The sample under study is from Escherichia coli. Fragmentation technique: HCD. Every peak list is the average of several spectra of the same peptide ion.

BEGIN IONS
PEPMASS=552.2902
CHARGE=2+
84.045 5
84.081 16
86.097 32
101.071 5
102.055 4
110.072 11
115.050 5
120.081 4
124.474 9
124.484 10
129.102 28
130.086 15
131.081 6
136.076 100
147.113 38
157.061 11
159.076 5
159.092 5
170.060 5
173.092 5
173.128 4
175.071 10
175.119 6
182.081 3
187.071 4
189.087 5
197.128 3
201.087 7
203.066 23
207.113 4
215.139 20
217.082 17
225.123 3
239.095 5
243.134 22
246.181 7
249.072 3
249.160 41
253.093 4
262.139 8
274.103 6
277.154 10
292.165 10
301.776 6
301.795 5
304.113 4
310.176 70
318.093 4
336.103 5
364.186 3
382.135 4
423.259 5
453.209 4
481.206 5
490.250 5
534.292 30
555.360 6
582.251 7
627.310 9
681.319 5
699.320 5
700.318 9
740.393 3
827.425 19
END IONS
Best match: YLSLHDEVK
ID confidence: 0.99
Other candidates: -
Modifications: none
Elemental formula: C50H78N12O16
Calculated monoisotopic mass: 1102.5659 Da
Explained intensity: 47%
Bond coverage: 6 of 8
Order not shown by the fragments: Y1-L2, D6-E7
Marked peaks: 136.076 Y immonium; 249.160 a2; 147.113 y1; 86.097 L/I immonium; 129.102 y1-H2O; 827.425 y7; 84.081 K-NH3 immonium; 130.086 y1-NH3; 110.072 H immonium; 277.154 b2; 627.310 y5; 246.181 y2; 490.250 y4; 84.045 E-H2O immonium; 481.206 int. HDEV; 453.209 int. SLHD; 102.055 E immonium; 382.135 int. HDE; 740.393 y6; 364.186 b3